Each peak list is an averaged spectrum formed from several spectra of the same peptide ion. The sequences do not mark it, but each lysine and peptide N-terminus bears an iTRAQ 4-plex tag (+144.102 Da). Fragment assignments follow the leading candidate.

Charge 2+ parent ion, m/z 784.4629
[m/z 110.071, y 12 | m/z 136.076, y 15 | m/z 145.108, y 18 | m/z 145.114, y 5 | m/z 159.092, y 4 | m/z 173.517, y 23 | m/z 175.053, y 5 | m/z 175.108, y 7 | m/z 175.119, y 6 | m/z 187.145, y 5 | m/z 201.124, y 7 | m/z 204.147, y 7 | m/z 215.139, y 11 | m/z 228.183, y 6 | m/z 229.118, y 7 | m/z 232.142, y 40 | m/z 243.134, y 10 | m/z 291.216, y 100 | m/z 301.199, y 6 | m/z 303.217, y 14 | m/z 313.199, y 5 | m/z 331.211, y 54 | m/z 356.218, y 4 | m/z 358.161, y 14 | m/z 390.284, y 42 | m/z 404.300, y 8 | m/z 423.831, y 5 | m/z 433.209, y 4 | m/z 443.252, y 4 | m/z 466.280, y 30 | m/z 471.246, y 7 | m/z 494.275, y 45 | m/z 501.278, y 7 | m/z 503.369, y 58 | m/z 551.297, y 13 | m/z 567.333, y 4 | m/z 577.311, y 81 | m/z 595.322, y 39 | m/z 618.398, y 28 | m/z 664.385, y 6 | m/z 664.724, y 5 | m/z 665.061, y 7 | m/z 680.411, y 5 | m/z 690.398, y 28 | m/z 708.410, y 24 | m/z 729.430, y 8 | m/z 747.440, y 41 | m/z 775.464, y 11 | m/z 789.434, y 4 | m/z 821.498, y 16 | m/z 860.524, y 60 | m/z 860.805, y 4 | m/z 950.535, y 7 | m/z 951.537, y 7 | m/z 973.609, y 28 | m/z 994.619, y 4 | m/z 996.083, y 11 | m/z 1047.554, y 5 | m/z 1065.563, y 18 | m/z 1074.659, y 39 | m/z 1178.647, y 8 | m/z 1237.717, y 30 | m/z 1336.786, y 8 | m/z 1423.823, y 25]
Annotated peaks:
imm(Y): 136.076
intact tag: 145.108
int TI-CO: 187.145
int DL-CO: 201.124
a1: 204.147
int TI: 215.139
int DL: 229.118
b1: 232.142
int LE: 243.134
y1: 291.216
a2: 303.217
b2-H2O: 313.199
b2: 331.211
int ILE: 356.218
int LED: 358.161
y2: 390.284
a3: 466.280
int ILED: 471.246
b3: 494.275
y3: 503.369
a4: 567.333
b4-H2O: 577.311
b4: 595.322
y4: 618.398
a5: 680.411
b5-H2O: 690.398
b5: 708.410
y5-H2O: 729.430
y5: 747.440
prec-H2O++: 775.464
b6: 821.498
y6: 860.524
b7: 950.535
b7 isotope: 951.537
y7: 973.609
b8-H2O: 1047.554
b8: 1065.563
y8: 1074.659
b9: 1178.647
y9: 1237.717
y10: 1336.786
Shortlist:
  SVYTILEDLVK: 0.99
Mods: only the fixed ones; Monoisotopic mass: 1566.9112 Da; Order taken from the database: none

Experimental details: Biological source: Plasmodium falciparum. The fragmentation method was HCD.